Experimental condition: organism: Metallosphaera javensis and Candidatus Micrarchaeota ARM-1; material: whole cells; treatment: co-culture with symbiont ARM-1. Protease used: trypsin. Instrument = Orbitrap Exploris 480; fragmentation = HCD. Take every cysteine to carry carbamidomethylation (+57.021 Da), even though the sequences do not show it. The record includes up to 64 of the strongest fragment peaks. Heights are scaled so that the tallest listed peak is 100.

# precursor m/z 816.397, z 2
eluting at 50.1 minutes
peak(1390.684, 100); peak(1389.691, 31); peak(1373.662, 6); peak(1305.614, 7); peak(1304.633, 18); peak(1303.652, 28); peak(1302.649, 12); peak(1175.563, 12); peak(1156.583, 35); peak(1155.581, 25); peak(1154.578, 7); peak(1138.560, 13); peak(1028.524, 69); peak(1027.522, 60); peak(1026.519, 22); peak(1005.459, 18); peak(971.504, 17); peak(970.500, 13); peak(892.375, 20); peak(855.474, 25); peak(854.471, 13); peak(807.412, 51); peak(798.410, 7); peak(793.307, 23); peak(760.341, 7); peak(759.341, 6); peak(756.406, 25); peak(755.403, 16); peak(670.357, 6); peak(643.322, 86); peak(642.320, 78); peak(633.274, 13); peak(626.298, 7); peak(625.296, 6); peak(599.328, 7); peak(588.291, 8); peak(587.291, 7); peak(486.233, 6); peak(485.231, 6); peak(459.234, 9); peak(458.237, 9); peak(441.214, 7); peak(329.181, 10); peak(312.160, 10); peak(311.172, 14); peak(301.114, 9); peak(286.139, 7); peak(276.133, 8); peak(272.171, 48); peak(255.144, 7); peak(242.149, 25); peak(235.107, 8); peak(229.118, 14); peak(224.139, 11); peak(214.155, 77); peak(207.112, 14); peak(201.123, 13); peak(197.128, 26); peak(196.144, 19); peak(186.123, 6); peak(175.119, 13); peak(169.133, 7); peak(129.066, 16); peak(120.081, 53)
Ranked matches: {"EVVEGLLVCP(ox)ACNR": "40%", "other": "60%"}
Precursor neutral mass: 1630.779 Da
Fragment matches:
* 175.12 = y1
* 201.12 = a2
* 229.12 = b2
* 588.29 = y10^2
* 633.27 = y5
* 793.31 = y6
* 892.38 = y7
* 1005.46 = y8
* 1175.56 = y10